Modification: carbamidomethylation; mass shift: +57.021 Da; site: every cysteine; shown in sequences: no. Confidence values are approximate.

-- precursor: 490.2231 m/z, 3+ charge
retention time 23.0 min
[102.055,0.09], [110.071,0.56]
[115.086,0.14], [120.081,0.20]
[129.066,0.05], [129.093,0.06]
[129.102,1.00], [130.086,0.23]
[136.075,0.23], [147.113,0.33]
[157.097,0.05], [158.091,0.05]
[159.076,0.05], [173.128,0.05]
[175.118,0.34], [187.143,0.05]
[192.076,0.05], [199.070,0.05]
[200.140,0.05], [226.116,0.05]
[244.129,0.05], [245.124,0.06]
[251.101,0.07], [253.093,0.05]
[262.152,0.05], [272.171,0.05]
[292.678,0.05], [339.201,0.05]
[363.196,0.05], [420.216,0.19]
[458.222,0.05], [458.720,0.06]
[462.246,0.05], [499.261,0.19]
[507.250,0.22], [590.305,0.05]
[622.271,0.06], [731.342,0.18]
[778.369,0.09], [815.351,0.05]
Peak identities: y1 +R at 175.118 | y2 +S at 262.152 | y3 +T at 363.196 | y4 +G at 420.216 | y5 +S at 507.250 | y6 +D at 622.271 | b2 +DK at 244.129 | y1-NH3 at 158.091 | y2-NH3 at 245.124 | b2-H2O at 226.116 | b3-H2O at 339.201
Possible peptides:
  DKLLDDM[Oxidation]DSGTSR (99%)
PTMs: oxidation on M7
Elemental formula: C57H97N17O26S
Error: -2.5 ppm
Cleavages seen: 7 of 12
Protein match: Ribosome silencing factor (PANT1444_LOCUS1640, A0A7S0E239)

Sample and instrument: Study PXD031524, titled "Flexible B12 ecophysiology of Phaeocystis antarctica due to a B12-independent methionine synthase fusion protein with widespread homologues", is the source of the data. Sample origin: Phaeocystis antarctica. The protease used was trypsin. Run on Q Exactive.